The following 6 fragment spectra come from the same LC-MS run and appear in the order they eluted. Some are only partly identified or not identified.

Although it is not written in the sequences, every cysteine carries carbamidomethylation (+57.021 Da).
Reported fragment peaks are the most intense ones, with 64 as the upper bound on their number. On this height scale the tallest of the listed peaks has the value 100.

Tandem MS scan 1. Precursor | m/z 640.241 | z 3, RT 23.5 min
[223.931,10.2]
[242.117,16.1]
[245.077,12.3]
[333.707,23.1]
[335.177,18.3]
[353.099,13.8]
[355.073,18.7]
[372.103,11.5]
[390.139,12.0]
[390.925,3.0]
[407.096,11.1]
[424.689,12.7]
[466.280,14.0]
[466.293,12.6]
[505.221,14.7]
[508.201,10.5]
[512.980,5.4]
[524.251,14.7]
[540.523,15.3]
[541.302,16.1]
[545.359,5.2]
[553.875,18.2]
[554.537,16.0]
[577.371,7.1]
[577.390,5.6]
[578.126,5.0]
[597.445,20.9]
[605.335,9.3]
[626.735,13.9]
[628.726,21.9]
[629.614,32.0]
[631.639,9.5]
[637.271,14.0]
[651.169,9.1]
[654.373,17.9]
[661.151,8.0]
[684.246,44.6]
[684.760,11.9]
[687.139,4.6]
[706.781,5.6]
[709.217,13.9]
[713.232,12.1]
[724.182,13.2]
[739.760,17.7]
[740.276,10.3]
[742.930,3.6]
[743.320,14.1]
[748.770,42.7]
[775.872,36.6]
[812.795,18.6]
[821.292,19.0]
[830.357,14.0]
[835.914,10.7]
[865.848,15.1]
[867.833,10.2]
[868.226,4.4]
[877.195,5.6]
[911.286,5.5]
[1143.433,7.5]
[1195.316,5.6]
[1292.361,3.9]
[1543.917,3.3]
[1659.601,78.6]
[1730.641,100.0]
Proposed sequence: STAYEDY[Phospho]YY[Phospho]HPPPR [about even, 50%]; or STAYEDY[Phospho]Y[Phospho]YHPPPR [about even, 45%]
Taxon: Homo sapiens
Fragment ions, taking the likeliest candidate:
[223.931,10.2] = unknown
[242.117,16.1] = b3-H2O
[245.077,12.3] = unknown
[333.707,23.1] = unknown
[335.177,18.3] = unknown
[353.099,13.8] = unknown
[355.073,18.7] = unknown
[372.103,11.5] = unknown
[390.139,12.0] = unknown
[390.925,3.0] = unknown
[407.096,11.1] = unknown
[424.689,12.7] = unknown
[466.280,14.0] = y4
[466.293,12.6] = unknown
[505.221,14.7] = y7 2+
[508.201,10.5] = unknown
[512.980,5.4] = unknown
[524.251,14.7] = unknown
[540.523,15.3] = unknown
[541.302,16.1] = unknown
[545.359,5.2] = unknown
[553.875,18.2] = y11 3+
[554.537,16.0] = unknown
[577.371,7.1] = unknown
[577.390,5.6] = unknown
[578.126,5.0] = unknown
[597.445,20.9] = unknown
[605.335,9.3] = unknown
[626.735,13.9] = y8 2+
[628.726,21.9] = unknown
[629.614,32.0] = unknown
[631.639,9.5] = unknown
[637.271,14.0] = unknown
[651.169,9.1] = int(YEDY[Phospho])
[654.373,17.9] = unknown
[661.151,8.0] = unknown
[684.246,44.6] = y9 2+
[684.760,11.9] = unknown
[687.139,4.6] = unknown
[706.781,5.6] = unknown
[709.217,13.9] = unknown
[713.232,12.1] = unknown
[724.182,13.2] = unknown
[739.760,17.7] = y10-H2O 2+
[740.276,10.3] = unknown
[742.930,3.6] = unknown
[743.320,14.1] = unknown
[748.770,42.7] = y10 2+
[775.872,36.6] = unknown
[812.795,18.6] = unknown
[821.292,19.0] = y11-H2O 2+
[830.357,14.0] = unknown
[835.914,10.7] = unknown
[865.848,15.1] = unknown
[867.833,10.2] = unknown
[868.226,4.4] = unknown
[877.195,5.6] = unknown
[911.286,5.5] = unknown
[1143.433,7.5] = unknown
[1195.316,5.6] = unknown
[1292.361,3.9] = unknown
[1543.917,3.3] = unknown
[1659.601,78.6] = y11
[1730.641,100.0] = y12

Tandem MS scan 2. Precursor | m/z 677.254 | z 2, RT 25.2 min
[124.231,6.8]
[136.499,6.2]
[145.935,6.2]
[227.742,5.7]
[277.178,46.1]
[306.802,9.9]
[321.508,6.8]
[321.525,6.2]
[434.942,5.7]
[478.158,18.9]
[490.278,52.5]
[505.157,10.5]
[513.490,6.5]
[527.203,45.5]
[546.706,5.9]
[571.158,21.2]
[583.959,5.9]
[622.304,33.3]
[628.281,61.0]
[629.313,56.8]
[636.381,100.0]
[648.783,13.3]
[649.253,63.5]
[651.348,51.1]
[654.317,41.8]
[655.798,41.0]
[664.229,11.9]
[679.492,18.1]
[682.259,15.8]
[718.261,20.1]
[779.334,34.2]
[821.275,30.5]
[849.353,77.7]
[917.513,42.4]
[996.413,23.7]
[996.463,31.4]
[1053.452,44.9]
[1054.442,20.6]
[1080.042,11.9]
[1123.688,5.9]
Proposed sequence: GY[Phospho]GFAEY[Phospho]MKK [highly likely, 90%]
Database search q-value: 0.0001
Taxon: Homo sapiens
Order taken from the database: G1-Y2, A5-K10
Fragment ions:
[124.231,6.8] = unknown
[136.499,6.2] = unknown
[145.935,6.2] = unknown
[227.742,5.7] = unknown
[277.178,46.1] = unknown
[306.802,9.9] = unknown
[321.508,6.8] = unknown
[321.525,6.2] = unknown
[434.942,5.7] = unknown
[478.158,18.9] = unknown
[490.278,52.5] = unknown
[505.157,10.5] = b4
[513.490,6.5] = unknown
[527.203,45.5] = unknown
[546.706,5.9] = unknown
[571.158,21.2] = unknown
[583.959,5.9] = unknown
[622.304,33.3] = unknown
[628.281,61.0] = unknown
[629.313,56.8] = unknown
[636.381,100.0] = unknown
[648.783,13.3] = unknown
[649.253,63.5] = unknown
[651.348,51.1] = unknown
[654.317,41.8] = unknown
[655.798,41.0] = unknown
[664.229,11.9] = unknown
[679.492,18.1] = unknown
[682.259,15.8] = unknown
[718.261,20.1] = unknown
[779.334,34.2] = unknown
[821.275,30.5] = unknown
[849.353,77.7] = y6
[917.513,42.4] = unknown
[996.413,23.7] = y7
[996.463,31.4] = unknown
[1053.452,44.9] = y8
[1054.442,20.6] = unknown
[1080.042,11.9] = unknown
[1123.688,5.9] = unknown

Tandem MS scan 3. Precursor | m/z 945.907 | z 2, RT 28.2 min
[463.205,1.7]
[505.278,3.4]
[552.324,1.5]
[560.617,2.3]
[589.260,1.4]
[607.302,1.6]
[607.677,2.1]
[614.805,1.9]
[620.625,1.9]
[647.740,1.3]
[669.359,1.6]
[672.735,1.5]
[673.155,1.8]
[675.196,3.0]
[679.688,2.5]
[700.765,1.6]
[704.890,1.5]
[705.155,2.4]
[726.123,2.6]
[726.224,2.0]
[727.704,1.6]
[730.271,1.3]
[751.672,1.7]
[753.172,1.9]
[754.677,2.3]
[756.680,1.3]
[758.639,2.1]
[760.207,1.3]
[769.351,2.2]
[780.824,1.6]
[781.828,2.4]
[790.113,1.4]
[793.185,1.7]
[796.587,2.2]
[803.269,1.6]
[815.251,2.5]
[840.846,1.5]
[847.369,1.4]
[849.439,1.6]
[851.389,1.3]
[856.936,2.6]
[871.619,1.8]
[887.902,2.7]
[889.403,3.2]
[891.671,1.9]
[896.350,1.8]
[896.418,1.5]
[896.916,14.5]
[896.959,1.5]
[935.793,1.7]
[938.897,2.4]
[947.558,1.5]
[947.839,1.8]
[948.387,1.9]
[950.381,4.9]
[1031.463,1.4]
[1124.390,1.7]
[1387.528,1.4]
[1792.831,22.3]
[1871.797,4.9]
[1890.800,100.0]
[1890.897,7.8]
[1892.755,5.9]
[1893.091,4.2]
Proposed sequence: TVLHTGS[Phospho]APSSST[Phospho]PFNK [less likely, 30%]; or TVLHTGS[Phospho]APSSS[Phospho]TPFNK [less likely, 15%]; or TVLHTGS[Phospho]APSS[Phospho]STPFNK [less likely, 10%]; or T[Phospho]VLHTGSAPSSST[Phospho]PFNK [less likely, 5%]
Fragment ions, taking the likeliest candidate:
[463.205,1.7] = unknown
[505.278,3.4] = y4
[552.324,1.5] = b5
[560.617,2.3] = unknown
[589.260,1.4] = unknown
[607.302,1.6] = unknown
[607.677,2.1] = unknown
[614.805,1.9] = unknown
[620.625,1.9] = unknown
[647.740,1.3] = unknown
[669.359,1.6] = unknown
[672.735,1.5] = unknown
[673.155,1.8] = unknown
[675.196,3.0] = unknown
[679.688,2.5] = unknown
[700.765,1.6] = unknown
[704.890,1.5] = unknown
[705.155,2.4] = unknown
[726.123,2.6] = unknown
[726.224,2.0] = unknown
[727.704,1.6] = unknown
[730.271,1.3] = unknown
[751.672,1.7] = unknown
[753.172,1.9] = unknown
[754.677,2.3] = unknown
[756.680,1.3] = unknown
[758.639,2.1] = unknown
[760.207,1.3] = unknown
[769.351,2.2] = unknown
[780.824,1.6] = unknown
[781.828,2.4] = unknown
[790.113,1.4] = unknown
[793.185,1.7] = unknown
[796.587,2.2] = unknown
[803.269,1.6] = unknown
[815.251,2.5] = unknown
[840.846,1.5] = unknown
[847.369,1.4] = b8
[849.439,1.6] = unknown
[851.389,1.3] = unknown
[856.936,2.6] = unknown
[871.619,1.8] = unknown
[887.902,2.7] = unknown
[889.403,3.2] = unknown
[891.671,1.9] = unknown
[896.350,1.8] = unknown
[896.418,1.5] = unknown
[896.916,14.5] = p-H3PO4 2+
[896.959,1.5] = unknown
[935.793,1.7] = unknown
[938.897,2.4] = unknown
[947.558,1.5] = unknown
[947.839,1.8] = unknown
[948.387,1.9] = unknown
[950.381,4.9] = unknown
[1031.463,1.4] = b10
[1124.390,1.7] = unknown
[1387.528,1.4] = unknown
[1792.831,22.3] = unknown
[1871.797,4.9] = unknown
[1890.800,100.0] = p
[1890.897,7.8] = unknown
[1892.755,5.9] = unknown
[1893.091,4.2] = unknown

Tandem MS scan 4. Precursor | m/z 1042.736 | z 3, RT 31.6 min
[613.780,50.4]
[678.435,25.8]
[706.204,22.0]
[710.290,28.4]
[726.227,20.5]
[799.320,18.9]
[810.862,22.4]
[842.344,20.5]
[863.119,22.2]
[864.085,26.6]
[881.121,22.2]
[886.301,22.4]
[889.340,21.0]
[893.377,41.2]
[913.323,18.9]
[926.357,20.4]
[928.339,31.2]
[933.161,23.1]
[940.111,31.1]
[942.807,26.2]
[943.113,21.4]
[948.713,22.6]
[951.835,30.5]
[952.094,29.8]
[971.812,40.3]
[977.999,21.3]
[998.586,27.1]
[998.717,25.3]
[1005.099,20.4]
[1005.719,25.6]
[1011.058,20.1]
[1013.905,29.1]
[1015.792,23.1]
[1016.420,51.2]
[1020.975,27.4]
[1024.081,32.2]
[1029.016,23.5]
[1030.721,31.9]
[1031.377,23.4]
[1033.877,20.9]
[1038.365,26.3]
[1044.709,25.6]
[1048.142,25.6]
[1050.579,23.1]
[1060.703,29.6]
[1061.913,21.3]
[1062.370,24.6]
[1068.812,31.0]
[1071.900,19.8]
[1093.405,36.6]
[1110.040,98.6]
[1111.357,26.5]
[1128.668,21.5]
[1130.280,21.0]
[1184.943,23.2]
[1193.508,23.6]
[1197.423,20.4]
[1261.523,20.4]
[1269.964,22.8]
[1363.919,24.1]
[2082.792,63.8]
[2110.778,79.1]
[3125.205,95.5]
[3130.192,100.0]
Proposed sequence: GDSGVDT[Phospho]QNSEGNADEEDPLGPNCYYDK [less likely, 25%]; or GDSGVDTQNS[Phospho]EGNADEEDPLGPNCYYDK [less likely, 20%]; or GDS[Phospho]GVDTQNSEGNADEEDPLGPNCYYDK [less likely, 15%]
Fragment ions, taking the likeliest candidate:
[613.780,50.4] = y10 2+
[678.435,25.8] = unknown
[706.204,22.0] = unknown
[710.290,28.4] = unknown
[726.227,20.5] = unknown
[799.320,18.9] = unknown
[810.862,22.4] = unknown
[842.344,20.5] = unknown
[863.119,22.2] = unknown
[864.085,26.6] = unknown
[881.121,22.2] = unknown
[886.301,22.4] = unknown
[889.340,21.0] = unknown
[893.377,41.2] = y15 2+
[913.323,18.9] = unknown
[926.357,20.4] = unknown
[928.339,31.2] = unknown
[933.161,23.1] = unknown
[940.111,31.1] = unknown
[942.807,26.2] = unknown
[943.113,21.4] = unknown
[948.713,22.6] = unknown
[951.835,30.5] = unknown
[952.094,29.8] = unknown
[971.812,40.3] = unknown
[977.999,21.3] = unknown
[998.586,27.1] = unknown
[998.717,25.3] = unknown
[1005.099,20.4] = unknown
[1005.719,25.6] = unknown
[1011.058,20.1] = unknown
[1013.905,29.1] = unknown
[1015.792,23.1] = unknown
[1016.420,51.2] = y8
[1020.975,27.4] = unknown
[1024.081,32.2] = unknown
[1029.016,23.5] = unknown
[1030.721,31.9] = unknown
[1031.377,23.4] = unknown
[1033.877,20.9] = unknown
[1038.365,26.3] = unknown
[1044.709,25.6] = unknown
[1048.142,25.6] = unknown
[1050.579,23.1] = unknown
[1060.703,29.6] = unknown
[1061.913,21.3] = unknown
[1062.370,24.6] = unknown
[1068.812,31.0] = unknown
[1071.900,19.8] = unknown
[1093.405,36.6] = unknown
[1110.040,98.6] = unknown
[1111.357,26.5] = unknown
[1128.668,21.5] = unknown
[1130.280,21.0] = unknown
[1184.943,23.2] = unknown
[1193.508,23.6] = unknown
[1197.423,20.4] = unknown
[1261.523,20.4] = unknown
[1269.964,22.8] = unknown
[1363.919,24.1] = unknown
[2082.792,63.8] = unknown
[2110.778,79.1] = b20
[3125.205,95.5] = unknown
[3130.192,100.0] = unknown

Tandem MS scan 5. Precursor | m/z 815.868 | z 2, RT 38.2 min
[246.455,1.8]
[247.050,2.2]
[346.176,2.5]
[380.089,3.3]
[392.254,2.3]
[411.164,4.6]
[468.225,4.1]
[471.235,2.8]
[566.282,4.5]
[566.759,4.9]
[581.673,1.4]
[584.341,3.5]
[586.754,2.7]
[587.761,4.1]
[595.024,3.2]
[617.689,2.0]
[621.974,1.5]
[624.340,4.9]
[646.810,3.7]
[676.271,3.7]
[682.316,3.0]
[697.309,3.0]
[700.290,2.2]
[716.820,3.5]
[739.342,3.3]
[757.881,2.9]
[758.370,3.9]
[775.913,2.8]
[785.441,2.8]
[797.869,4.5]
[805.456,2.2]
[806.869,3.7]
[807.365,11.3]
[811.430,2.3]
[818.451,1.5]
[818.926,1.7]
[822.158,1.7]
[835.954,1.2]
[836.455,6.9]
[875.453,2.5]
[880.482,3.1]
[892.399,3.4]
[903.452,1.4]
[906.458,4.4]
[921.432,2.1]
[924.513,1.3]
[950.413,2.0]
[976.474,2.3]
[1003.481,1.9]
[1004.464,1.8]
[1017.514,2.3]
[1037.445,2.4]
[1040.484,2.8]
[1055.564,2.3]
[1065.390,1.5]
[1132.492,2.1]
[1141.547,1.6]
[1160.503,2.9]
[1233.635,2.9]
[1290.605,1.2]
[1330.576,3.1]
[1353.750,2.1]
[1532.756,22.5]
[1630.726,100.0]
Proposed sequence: HYGITS[Phospho]PISLAS[Phospho]PK [about even, 40%]; or HYGIT[Phospho]SPISLAS[Phospho]PK [less likely, 20%]
Fragment ions, taking the likeliest candidate:
[246.455,1.8] = unknown
[247.050,2.2] = unknown
[346.176,2.5] = unknown
[380.089,3.3] = unknown
[392.254,2.3] = unknown
[411.164,4.6] = y3
[468.225,4.1] = unknown
[471.235,2.8] = b4
[566.282,4.5] = unknown
[566.759,4.9] = unknown
[581.673,1.4] = unknown
[584.341,3.5] = y6-H3PO4
[586.754,2.7] = unknown
[587.761,4.1] = unknown
[595.024,3.2] = unknown
[617.689,2.0] = unknown
[621.974,1.5] = unknown
[624.340,4.9] = unknown
[646.810,3.7] = unknown
[676.271,3.7] = unknown
[682.316,3.0] = y6
[697.309,3.0] = unknown
[700.290,2.2] = unknown
[716.820,3.5] = unknown
[739.342,3.3] = unknown
[757.881,2.9] = unknown
[758.370,3.9] = unknown
[775.913,2.8] = unknown
[785.441,2.8] = unknown
[797.869,4.5] = unknown
[805.456,2.2] = unknown
[806.869,3.7] = p-H2O 2+
[807.365,11.3] = p-NH3 2+
[811.430,2.3] = unknown
[818.451,1.5] = unknown
[818.926,1.7] = unknown
[822.158,1.7] = unknown
[835.954,1.2] = unknown
[836.455,6.9] = unknown
[875.453,2.5] = unknown
[880.482,3.1] = unknown
[892.399,3.4] = unknown
[903.452,1.4] = unknown
[906.458,4.4] = unknown
[921.432,2.1] = unknown
[924.513,1.3] = unknown
[950.413,2.0] = unknown
[976.474,2.3] = unknown
[1003.481,1.9] = unknown
[1004.464,1.8] = unknown
[1017.514,2.3] = unknown
[1037.445,2.4] = unknown
[1040.484,2.8] = unknown
[1055.564,2.3] = unknown
[1065.390,1.5] = unknown
[1132.492,2.1] = unknown
[1141.547,1.6] = unknown
[1160.503,2.9] = y10
[1233.635,2.9] = unknown
[1290.605,1.2] = unknown
[1330.576,3.1] = unknown
[1353.750,2.1] = unknown
[1532.756,22.5] = unknown
[1630.726,100.0] = p

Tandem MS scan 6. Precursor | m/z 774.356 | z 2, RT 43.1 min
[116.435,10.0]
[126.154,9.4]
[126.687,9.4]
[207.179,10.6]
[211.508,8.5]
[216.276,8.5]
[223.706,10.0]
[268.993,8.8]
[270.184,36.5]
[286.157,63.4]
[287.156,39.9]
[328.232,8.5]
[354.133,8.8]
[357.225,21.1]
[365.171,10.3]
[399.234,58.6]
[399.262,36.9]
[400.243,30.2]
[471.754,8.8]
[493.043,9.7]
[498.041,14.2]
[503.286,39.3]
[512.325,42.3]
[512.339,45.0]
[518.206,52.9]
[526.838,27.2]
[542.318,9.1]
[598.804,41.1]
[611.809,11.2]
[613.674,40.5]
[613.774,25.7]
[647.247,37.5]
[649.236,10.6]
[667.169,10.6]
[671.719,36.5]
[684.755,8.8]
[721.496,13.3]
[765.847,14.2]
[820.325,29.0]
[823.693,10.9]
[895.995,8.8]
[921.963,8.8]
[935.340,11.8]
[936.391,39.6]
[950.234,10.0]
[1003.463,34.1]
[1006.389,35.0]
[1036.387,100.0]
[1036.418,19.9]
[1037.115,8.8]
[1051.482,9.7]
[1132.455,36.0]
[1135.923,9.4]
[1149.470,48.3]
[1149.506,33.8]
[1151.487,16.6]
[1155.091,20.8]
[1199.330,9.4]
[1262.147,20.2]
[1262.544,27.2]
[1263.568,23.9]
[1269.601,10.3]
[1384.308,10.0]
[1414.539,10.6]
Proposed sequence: VWILTDDSDIY[Phospho]K [highly likely, 90%]
Taxon: Homo sapiens
Order taken from the database: V1-W2, D7-K12
Fragment ions:
[116.435,10.0] = unknown
[126.154,9.4] = unknown
[126.687,9.4] = unknown
[207.179,10.6] = unknown
[211.508,8.5] = unknown
[216.276,8.5] = unknown
[223.706,10.0] = unknown
[268.993,8.8] = unknown
[270.184,36.5] = unknown
[286.157,63.4] = b2
[287.156,39.9] = unknown
[328.232,8.5] = unknown
[354.133,8.8] = unknown
[357.225,21.1] = unknown
[365.171,10.3] = unknown
[399.234,58.6] = b3
[399.262,36.9] = unknown
[400.243,30.2] = unknown
[471.754,8.8] = unknown
[493.043,9.7] = unknown
[498.041,14.2] = unknown
[503.286,39.3] = unknown
[512.325,42.3] = b4
[512.339,45.0] = unknown
[518.206,52.9] = unknown
[526.838,27.2] = unknown
[542.318,9.1] = unknown
[598.804,41.1] = unknown
[611.809,11.2] = unknown
[613.674,40.5] = unknown
[613.774,25.7] = unknown
[647.247,37.5] = unknown
[649.236,10.6] = unknown
[667.169,10.6] = unknown
[671.719,36.5] = unknown
[684.755,8.8] = unknown
[721.496,13.3] = unknown
[765.847,14.2] = p-NH3 2+
[820.325,29.0] = y6
[823.693,10.9] = unknown
[895.995,8.8] = unknown
[921.963,8.8] = unknown
[935.340,11.8] = y7
[936.391,39.6] = unknown
[950.234,10.0] = unknown
[1003.463,34.1] = unknown
[1006.389,35.0] = unknown
[1036.387,100.0] = y8
[1036.418,19.9] = unknown
[1037.115,8.8] = unknown
[1051.482,9.7] = unknown
[1132.455,36.0] = y9-NH3
[1135.923,9.4] = unknown
[1149.470,48.3] = y9
[1149.506,33.8] = unknown
[1151.487,16.6] = unknown
[1155.091,20.8] = unknown
[1199.330,9.4] = unknown
[1262.147,20.2] = unknown
[1262.544,27.2] = y10
[1263.568,23.9] = unknown
[1269.601,10.3] = unknown
[1384.308,10.0] = unknown
[1414.539,10.6] = unknown

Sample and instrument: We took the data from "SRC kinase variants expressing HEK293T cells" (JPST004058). This one is from Homo sapiens. Sample conditions: strain: HEK293T; material: cell lysate; extract: TiO2 phosphopeptide enrichment. Protease used: trypsin.